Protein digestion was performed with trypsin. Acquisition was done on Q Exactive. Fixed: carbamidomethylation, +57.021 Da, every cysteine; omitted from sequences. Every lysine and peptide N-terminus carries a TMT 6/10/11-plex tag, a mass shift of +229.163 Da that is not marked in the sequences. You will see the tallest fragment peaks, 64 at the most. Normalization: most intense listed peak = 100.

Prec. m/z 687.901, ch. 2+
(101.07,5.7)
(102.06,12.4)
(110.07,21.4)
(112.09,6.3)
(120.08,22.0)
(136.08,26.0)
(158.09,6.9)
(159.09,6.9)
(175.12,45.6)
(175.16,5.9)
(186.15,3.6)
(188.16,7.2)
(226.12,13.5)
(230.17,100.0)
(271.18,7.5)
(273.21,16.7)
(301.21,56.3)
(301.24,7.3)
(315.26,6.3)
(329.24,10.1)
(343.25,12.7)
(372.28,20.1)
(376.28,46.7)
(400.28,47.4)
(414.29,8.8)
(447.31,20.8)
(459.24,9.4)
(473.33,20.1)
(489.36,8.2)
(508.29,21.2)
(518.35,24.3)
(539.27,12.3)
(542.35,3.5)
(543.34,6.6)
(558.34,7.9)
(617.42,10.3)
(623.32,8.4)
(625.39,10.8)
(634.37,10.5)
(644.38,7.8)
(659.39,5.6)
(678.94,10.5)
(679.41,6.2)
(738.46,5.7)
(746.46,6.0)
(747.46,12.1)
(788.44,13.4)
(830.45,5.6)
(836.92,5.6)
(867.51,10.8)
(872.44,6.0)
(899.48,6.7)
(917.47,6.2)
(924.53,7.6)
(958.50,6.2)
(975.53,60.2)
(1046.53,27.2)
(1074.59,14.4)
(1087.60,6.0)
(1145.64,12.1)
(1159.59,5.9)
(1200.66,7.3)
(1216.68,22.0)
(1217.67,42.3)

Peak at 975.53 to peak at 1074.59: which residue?
The spacing of 99.06 matches valine (V), whose residue mass is 99.07.

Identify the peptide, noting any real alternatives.
AVPQLQ(+0.98)GYLR (99%)

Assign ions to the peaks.
230.17	intact tag
975.53	y8
301.21	b1
400.28	b2
175.12	y1
136.08	imm. Y
508.29	y4
372.28	a2
273.21	a1
1074.59	y9
625.39	b4
867.51	b6
924.53	b7
271.18	y2-NH3
158.09	y1-NH3
112.09	imm. R-NH3
958.50	y8-NH3
1087.60	b8
738.46	b5
101.07	imm. Q

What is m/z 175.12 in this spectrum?
The ion y1 accounts for m/z 175.12: the last residue (R), charge 1+.

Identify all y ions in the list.
y1, y4, y8 and y9.